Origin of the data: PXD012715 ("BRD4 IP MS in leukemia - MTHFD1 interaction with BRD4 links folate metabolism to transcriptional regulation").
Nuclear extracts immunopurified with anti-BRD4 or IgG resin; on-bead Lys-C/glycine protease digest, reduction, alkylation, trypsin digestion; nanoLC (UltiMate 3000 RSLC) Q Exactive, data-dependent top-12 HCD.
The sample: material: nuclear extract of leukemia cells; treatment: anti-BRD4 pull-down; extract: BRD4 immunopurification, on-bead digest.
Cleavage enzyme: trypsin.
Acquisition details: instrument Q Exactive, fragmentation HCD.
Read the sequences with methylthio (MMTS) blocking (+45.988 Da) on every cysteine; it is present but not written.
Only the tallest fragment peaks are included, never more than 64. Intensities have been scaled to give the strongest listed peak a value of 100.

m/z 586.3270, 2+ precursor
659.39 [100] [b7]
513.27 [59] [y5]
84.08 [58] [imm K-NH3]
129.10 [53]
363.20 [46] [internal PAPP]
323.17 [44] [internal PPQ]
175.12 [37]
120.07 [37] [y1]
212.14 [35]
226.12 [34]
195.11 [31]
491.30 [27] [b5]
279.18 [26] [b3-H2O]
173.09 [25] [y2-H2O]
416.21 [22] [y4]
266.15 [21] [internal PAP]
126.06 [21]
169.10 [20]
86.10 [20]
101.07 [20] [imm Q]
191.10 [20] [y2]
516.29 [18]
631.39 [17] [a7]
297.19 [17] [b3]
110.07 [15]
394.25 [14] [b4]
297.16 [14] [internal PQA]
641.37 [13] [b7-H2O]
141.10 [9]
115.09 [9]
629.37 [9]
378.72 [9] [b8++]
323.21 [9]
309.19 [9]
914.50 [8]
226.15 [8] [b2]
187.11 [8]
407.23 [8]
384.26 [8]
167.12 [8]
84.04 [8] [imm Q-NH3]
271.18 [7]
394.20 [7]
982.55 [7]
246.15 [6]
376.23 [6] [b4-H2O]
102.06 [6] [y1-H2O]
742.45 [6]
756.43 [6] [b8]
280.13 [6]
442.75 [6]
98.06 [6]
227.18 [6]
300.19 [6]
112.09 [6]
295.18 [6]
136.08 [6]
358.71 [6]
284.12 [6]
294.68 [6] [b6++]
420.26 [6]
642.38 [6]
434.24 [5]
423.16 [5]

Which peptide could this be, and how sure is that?
  KPAPPPAPPQAT: 99%